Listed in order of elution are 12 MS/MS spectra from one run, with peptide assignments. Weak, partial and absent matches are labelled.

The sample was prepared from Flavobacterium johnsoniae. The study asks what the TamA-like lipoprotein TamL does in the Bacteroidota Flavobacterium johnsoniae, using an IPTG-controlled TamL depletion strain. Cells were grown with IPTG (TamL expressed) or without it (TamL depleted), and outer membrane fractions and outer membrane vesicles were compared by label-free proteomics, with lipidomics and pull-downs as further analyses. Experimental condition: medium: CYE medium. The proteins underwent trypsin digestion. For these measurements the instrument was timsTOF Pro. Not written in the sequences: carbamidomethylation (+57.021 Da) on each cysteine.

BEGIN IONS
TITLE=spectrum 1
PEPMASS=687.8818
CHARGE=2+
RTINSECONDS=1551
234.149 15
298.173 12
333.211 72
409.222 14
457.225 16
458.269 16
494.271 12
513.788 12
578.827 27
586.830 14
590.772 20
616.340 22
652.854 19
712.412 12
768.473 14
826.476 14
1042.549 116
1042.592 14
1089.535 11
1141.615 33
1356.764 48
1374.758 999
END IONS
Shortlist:
  N(deam)KLTGTIPESVSK (0.45)
  anything else (0.55)
Interpreted peaks:
prec 1374.758
b10 1042.549
y3 333.211
b11 1141.615
b6 616.340
b4 458.269
y2 234.149
b8 826.476

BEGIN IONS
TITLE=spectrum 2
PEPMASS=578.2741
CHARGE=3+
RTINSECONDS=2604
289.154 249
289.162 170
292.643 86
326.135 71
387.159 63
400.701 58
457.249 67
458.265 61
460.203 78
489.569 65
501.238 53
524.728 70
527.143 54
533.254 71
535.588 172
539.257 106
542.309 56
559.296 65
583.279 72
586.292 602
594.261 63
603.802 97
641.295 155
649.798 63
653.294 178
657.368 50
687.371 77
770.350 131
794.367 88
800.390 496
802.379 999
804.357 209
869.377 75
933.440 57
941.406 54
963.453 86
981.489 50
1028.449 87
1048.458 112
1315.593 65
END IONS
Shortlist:
  RSNVEVDYWT(-h2o)PDNR (0.85)
  anything else (0.15)
Protein match: TonB-linked outer membrane protein, SusC/RagA family (SAMN05444388_11739, A0A1M5VFT2)
Residues the ladder does not order: R1-V4, P11-D12, N13-R14
Interpreted peaks:
b5 586.292
b7 800.390
y2 289.162
y6 770.350
y8 1048.458
y5(2+) 292.643
b8 963.453
y8(2+) 524.728
b4 457.249
y3-NH3 387.159
b7(2+) 400.701
y4 501.238

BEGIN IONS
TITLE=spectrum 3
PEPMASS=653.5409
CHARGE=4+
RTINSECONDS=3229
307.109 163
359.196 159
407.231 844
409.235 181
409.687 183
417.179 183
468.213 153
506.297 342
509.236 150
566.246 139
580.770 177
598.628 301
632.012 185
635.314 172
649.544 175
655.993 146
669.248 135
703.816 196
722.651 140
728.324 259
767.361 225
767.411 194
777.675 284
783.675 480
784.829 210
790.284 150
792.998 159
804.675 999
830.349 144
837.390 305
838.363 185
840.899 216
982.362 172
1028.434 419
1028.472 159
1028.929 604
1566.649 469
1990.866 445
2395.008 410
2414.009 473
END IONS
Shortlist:
  VVNDKPDFECM(ox)VEGHTDDVPYK at M+1 (0.45)
  VVN(deam)DKPDFECM(ox)VEGHTDDVPYK (0.25)
  anything else (0.30)
Either deamidation, or the instrument picked a heavier isotope.
Interpreted peaks for the leading candidate:
y20(3+) 804.675
y3 407.231
y13 1566.649
y20-NH3 2395.008
y4 506.297
y7 837.390
y18(3+) 728.324
y12(2+) 703.816
y10(2+) 580.770

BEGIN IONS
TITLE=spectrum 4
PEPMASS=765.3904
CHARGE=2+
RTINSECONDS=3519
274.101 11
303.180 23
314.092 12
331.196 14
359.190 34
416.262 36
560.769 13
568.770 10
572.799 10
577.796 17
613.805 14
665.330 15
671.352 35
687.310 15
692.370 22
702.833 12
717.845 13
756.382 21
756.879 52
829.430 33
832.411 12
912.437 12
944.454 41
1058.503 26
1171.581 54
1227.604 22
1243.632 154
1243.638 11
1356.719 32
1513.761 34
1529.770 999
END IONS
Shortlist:
  STGLLNDHFELAGR (0.99)
Residues the ladder does not order: S1-T2, G3-L4, F9-E10, A12-R14
Interpreted peaks:
prec 1529.770
y10 1171.581
prec-NH3(2+) 756.879
y8 944.454
y4 416.262
y12(2+) 671.352
b4 359.190
y7 829.430
y9 1058.503
y3 303.180
y6 692.370
b11 1227.604
prec-H2O(2+) 756.382
a4 331.196

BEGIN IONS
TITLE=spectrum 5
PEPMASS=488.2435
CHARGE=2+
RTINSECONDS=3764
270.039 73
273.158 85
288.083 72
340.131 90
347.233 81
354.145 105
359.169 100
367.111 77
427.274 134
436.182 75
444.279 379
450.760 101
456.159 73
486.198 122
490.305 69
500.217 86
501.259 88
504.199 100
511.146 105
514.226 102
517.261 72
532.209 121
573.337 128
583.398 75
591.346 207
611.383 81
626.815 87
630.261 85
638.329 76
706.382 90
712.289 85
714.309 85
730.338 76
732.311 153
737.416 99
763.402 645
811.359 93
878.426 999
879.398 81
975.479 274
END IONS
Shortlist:
  PDGDFPTVK (0.99)
Residues the ladder does not order: T7-K9
Interpreted peaks:
y8 878.426
y7 763.402
y4 444.279
prec 975.479
y5 591.346
y5-H2O 573.337
b5 532.209
b8-H2O 811.359
y6 706.382
b7-H2O 712.289
y3 347.233
internal DGD 288.083

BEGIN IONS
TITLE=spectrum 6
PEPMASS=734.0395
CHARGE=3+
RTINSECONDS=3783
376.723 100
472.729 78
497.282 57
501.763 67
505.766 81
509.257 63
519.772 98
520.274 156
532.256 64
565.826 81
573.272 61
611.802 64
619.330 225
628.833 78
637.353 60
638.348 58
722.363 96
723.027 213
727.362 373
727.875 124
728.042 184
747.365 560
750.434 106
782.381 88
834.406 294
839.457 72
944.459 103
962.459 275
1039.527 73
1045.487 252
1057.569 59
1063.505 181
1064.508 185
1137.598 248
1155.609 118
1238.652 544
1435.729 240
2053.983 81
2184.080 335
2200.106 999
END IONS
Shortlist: none found

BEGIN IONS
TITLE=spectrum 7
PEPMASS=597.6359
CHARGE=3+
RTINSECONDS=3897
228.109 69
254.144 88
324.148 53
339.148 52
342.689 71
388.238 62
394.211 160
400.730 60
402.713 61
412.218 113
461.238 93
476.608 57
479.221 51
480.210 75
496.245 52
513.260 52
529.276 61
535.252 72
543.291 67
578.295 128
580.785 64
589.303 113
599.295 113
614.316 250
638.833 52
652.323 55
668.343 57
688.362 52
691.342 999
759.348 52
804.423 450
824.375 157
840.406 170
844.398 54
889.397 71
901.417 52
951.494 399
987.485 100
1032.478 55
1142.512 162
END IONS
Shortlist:
  NPTVTTPEFLFT(-h2o)NAEK (0.35)
  anything else (0.65)
Interpreted peaks:
y6 691.342
y7 804.423
y8 951.494
b6 614.316
b8 840.406
b4-H2O 394.211
b4 412.218
y10(2+) 589.303
b9 987.485
y4 461.238
y10-NH3(2+) 580.785
y7(2+) 402.713
b5-NH3 496.245
b5 513.260

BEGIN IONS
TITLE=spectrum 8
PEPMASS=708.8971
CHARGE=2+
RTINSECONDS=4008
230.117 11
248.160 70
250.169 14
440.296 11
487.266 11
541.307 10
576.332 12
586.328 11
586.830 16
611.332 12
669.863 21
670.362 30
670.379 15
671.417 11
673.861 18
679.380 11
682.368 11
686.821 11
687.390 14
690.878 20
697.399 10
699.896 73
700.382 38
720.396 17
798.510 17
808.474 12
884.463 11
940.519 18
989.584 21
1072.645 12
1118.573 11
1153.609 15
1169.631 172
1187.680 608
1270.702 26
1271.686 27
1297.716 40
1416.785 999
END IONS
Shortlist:
  TQPTIRPIFDTK (0.99)
Protein match: Quinol:cytochrome c oxidoreductase iron-sulfur protein (SAMN05444388_101280, A0A1M5G6W1)
Residues the ladder does not order: T1-Q2, P3-T4, P7-D10
Interpreted peaks:
prec 1416.785
y10 1187.680
b10 1169.631
prec-H2O(2+) 699.896
y2 248.160
y11-H2O 1297.716
prec-NH3(2+) 700.382
b11 1270.702
y8 989.584
y6 720.396
b6-H2O 679.380
b2 230.117
b5 541.307
b6 697.399

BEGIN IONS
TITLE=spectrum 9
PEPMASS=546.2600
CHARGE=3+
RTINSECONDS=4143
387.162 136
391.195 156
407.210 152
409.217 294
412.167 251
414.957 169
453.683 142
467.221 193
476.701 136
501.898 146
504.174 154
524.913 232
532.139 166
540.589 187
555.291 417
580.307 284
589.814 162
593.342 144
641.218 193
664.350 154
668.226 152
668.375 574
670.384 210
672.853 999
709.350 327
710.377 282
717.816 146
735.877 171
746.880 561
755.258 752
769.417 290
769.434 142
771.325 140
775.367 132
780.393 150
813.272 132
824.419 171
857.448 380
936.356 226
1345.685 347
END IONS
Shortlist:
  SN(deam)GHDENLTLFNFK (0.85)
  anything else (0.15)
Protein match: MscS Mechanosensitive ion channel (Fjoh_2049, A5FI89)
Residues the ladder does not order: N2-E6, F11-K14
Interpreted peaks:
b7 755.258
y5 668.375
y4 555.291
y6 769.417
b6 641.218
y3-NH3 391.195
y13(2+) 775.367

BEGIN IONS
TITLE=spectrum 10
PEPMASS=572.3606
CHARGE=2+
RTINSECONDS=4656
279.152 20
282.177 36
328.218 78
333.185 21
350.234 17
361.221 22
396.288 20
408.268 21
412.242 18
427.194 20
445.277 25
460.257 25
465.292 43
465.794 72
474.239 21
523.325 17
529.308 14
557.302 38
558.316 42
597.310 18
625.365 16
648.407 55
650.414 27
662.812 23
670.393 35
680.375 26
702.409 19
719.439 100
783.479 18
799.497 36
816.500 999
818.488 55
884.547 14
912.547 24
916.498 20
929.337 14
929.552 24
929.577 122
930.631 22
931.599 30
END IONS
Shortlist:
  TILPALQFIK (0.80)
  anything else (0.20)
Interpreted peaks:
y7 816.500
y8 929.577
y6 719.439
b3 328.218
y5 648.407
y8(2+) 465.292
internal PALQF 557.302
internal LPA 282.177
internal PALQFI 670.393
y8-NH3 912.547
y6-NH3 702.409

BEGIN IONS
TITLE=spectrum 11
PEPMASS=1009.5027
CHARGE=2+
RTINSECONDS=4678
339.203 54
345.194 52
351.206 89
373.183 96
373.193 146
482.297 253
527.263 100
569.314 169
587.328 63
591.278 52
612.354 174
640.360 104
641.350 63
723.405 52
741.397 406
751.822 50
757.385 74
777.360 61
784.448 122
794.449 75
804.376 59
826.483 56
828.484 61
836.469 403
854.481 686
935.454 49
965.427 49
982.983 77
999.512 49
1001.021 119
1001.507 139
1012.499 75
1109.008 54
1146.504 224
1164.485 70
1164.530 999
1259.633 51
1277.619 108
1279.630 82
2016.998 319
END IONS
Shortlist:
  GMLAPGITLPGSFGQSAAQTN (0.90)
Residues the ladder does not order: G1-A4, P5-G6, P10-Q15, S16-N21
Interpreted peaks:
y12 1164.530
b9 854.481
b8 741.397
b9-H2O 836.469
internal PGITL 482.297
y12-H2O 1146.504
a7 612.354
b4 373.193
y13 1277.619
b7 640.360
b6 527.263
a9 826.483
internal LAPG 339.203
a4 345.194
y6 591.278

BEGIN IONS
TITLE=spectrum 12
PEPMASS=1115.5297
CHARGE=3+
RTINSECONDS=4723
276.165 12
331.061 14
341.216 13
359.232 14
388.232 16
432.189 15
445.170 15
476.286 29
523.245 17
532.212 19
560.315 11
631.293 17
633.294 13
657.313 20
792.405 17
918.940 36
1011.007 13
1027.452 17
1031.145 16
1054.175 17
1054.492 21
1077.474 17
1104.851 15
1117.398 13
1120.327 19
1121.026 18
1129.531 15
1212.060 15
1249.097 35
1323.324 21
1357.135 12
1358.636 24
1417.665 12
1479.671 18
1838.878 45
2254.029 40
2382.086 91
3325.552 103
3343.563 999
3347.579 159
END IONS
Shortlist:
  VSSLEDFAIEVTSEPEKDFNNAMGQESLTR at M+1 (0.60)
  anything else (0.40)
Interpreted peaks:
prec 3343.563
y21 2382.086
y16(2+) 918.940
y4 476.286
b6 631.293
y19(2+) 1077.474
b22(2+) 1212.060
y2 276.165
y24(2+) 1357.135